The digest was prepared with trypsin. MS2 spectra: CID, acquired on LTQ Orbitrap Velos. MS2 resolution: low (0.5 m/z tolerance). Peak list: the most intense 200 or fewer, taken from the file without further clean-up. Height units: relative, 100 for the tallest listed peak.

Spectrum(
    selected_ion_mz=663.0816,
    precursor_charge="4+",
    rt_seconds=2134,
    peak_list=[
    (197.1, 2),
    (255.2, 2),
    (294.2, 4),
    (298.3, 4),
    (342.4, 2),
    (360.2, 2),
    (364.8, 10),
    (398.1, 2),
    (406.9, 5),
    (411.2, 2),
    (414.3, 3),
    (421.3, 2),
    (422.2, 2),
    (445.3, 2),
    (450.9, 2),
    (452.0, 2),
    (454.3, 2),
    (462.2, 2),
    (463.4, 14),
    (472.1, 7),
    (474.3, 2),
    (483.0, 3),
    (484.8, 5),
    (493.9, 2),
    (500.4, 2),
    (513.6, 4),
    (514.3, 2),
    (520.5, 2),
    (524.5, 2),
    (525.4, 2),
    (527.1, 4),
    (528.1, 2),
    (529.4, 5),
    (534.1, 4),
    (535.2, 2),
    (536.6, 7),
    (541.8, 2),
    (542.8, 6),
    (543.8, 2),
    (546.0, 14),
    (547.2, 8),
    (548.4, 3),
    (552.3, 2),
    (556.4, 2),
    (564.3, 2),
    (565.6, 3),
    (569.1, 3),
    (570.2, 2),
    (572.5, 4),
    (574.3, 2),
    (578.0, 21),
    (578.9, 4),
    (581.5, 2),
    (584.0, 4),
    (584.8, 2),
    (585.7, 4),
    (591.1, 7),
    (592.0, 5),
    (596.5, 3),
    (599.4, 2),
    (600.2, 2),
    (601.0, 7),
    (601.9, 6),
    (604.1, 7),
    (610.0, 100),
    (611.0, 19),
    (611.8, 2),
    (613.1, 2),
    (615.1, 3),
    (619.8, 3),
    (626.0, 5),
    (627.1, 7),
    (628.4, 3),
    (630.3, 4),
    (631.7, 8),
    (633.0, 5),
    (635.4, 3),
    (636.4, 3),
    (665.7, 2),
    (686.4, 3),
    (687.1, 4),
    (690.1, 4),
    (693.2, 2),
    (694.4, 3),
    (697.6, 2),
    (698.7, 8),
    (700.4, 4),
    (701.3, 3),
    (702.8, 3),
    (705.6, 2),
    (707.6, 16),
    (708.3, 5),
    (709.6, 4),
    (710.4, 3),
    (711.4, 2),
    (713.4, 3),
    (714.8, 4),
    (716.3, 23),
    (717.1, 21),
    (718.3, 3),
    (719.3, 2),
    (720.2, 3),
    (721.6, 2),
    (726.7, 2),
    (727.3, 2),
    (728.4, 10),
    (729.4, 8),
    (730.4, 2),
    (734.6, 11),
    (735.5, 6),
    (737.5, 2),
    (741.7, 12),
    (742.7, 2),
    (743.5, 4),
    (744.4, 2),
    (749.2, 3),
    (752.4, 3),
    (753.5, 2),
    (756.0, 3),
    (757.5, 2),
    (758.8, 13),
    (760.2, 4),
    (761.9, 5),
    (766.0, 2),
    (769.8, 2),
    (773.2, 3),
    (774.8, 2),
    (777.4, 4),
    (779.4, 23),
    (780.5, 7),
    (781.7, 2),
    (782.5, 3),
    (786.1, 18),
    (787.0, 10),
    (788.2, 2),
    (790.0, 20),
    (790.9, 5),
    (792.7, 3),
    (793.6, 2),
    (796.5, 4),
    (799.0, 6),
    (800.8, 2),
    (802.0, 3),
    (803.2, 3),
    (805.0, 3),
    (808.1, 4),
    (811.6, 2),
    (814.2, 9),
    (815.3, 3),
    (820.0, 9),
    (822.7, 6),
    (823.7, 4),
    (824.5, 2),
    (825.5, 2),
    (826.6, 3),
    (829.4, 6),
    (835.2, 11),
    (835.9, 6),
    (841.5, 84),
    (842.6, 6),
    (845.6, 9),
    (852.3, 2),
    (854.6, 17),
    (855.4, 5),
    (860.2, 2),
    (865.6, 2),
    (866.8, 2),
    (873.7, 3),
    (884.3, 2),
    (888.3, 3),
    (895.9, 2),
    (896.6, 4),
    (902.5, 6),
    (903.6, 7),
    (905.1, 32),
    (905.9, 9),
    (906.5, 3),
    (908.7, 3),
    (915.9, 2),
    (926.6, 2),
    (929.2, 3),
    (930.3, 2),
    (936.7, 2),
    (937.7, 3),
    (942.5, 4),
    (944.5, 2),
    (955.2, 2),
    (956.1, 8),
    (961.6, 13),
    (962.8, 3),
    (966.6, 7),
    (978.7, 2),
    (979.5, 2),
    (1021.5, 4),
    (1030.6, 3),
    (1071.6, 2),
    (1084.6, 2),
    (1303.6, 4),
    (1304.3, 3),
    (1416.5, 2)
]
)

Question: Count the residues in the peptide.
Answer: The peptide is 22 residues long.

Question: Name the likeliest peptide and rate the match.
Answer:
  KWIYHLTEGSTDLRTEGRPDM[Oxidation]K: firm, 99%

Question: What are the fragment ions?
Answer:
294.2,y2
364.8,b5²⁺
610.0,y10²⁺
707.6,b12-H2O²⁺
716.3,b12²⁺
728.4,b5
741.7,y19³⁺
779.4,y20³⁺
786.1,b20³⁺
790.0,y14²⁺
835.2,b21³⁺ or y21-H2O³⁺
841.5,b6
842.6,b6 isotope
845.6,y15-H2O²⁺
854.6,y15²⁺
905.1,y16²⁺
942.5,b7
961.6,y17²⁺

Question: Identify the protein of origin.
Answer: Apolipoprotein M (APOM, O95445), residues 99 to 120.

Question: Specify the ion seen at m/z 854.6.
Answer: The peak at m/z 854.6 belongs to y15²⁺, i.e. the last 15 residues (EGSTDLRTEGRPDMK), charge 2+.

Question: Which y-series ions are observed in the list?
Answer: y2, y10, y14, y15, y16, y17, y19 and y20.

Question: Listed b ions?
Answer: b5, b6, b7, b12 and b20.